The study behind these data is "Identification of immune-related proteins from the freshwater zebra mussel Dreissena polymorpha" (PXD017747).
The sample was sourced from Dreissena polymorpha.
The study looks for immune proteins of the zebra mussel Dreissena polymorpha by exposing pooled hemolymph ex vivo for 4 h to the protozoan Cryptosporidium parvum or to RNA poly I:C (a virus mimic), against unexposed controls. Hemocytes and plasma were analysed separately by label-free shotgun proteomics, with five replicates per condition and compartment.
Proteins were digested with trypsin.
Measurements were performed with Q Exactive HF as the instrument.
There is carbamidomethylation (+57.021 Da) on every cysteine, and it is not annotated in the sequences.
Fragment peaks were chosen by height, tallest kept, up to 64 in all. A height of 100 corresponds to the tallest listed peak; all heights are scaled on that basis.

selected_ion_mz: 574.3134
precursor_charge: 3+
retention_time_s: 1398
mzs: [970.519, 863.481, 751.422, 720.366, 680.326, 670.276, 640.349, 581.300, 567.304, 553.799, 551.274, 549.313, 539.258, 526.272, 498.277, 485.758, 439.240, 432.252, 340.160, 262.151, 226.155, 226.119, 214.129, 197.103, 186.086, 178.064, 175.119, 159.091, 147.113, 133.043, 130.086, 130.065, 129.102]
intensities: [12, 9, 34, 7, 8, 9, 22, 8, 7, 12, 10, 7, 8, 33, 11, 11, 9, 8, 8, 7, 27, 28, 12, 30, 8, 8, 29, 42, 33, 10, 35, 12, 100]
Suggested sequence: GRPQSPKPQNAQWVK
Confidence: high, 99%
Alternative assignments: none close
PTMs: none; Theoretical neutral mass: 1719.9169 Da; Precursor mass error: +0.9 ppm; Share of listed intensity explained: 74%; Source protein: Uncharacterized protein (DPMN_184286, A0A9D4DIW3); Protein's organism: Dreissena polymorpha; Neutral mass: 1719.918 Da
Fragment matches: [(147.113, "y1 +K"), (432.252, "y3 +WV"), (970.519, "y8"), (485.758, "y8^2+"), (214.129, "b2 +GR"), (439.240, "b4 +PQ"), (526.272, "b5 +S"), (751.422, "b7 +PK"), (581.300, "b11^2+"), (129.102, "y1-H2O"), (130.086, "y1-NH3"), (197.103, "b2-NH3"), (498.277, "a5"), (186.086, "internal-NA"), (226.119, "internal-PQ"), (226.155, "internal-PK"), (340.160, "internal-PQN"), (539.258, "internal-PQNAQ"), (159.091, "imm(W)")]